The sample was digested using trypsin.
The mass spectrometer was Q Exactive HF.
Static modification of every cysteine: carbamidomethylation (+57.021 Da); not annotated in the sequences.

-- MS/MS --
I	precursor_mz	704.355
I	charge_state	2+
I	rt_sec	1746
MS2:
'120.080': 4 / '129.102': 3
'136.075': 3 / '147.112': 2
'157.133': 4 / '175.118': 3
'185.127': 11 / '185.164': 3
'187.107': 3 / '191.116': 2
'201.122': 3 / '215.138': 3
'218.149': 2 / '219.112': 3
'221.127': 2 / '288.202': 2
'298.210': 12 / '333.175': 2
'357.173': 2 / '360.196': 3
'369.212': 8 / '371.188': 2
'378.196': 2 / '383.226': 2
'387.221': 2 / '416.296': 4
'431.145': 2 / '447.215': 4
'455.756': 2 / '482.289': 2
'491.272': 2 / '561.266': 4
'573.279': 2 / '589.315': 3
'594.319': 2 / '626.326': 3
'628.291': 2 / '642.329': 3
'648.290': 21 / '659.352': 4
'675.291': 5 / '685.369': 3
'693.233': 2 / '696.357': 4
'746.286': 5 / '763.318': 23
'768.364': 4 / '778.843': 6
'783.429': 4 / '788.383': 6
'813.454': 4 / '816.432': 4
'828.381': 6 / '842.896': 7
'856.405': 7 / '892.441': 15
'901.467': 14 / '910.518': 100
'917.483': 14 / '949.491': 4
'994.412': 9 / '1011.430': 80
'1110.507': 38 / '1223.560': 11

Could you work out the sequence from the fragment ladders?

The precursor appears at m/z 704.355 with charge 2+; its neutral mass is 1406.695 Da.

The y-ion series, read from the C-terminus, with a start of 19.018 (water plus a proton):
y1 147.112: +128.094 = K
y2 218.149: +71.037 = A
y3 333.175: +115.026 = D
y4 447.215: +114.040 = N
y5 561.266: +114.051 = N
y6 648.290: +87.024 = S
y7 763.318: +115.028 = D
y9 1011.430: +248.112 = a gap consistent with F + T
y10 1110.507: +99.077 = V
Remaining mass between the last y ion and MH+: 297.20 = a gap, left open

b series, reading in from the N-terminus, initial value a proton (1.007):
b2 185.127: +184.120 = a gap consistent with A + L/I
b3 298.210: +113.083 = L/I

That gives {184.120}LV{248.112}DSNNDAK; these steps do not settle the rest. L = Leu or Ile.

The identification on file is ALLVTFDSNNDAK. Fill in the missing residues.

Gap 184.120 -> AL (184.121)
Gap 248.112 -> TF (248.116)
Peptide mass: 1406.704 Da (calculated).

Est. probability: 99%
Annotated peaks: imm F at 120.080 | y1-H2O at 129.102 | y1 at 147.112 | a2 at 157.133 | b2 at 185.127 | y2-NH3 at 201.122 | y2 at 218.149 | b3 at 298.210 | y3 at 333.175 | y4 at 447.215 | y5 at 561.266 | y6 at 648.290 | y7-NH3 at 746.286 | y7 at 763.318 | y9-NH3 at 994.412 | y9 at 1011.430 | y10 at 1110.507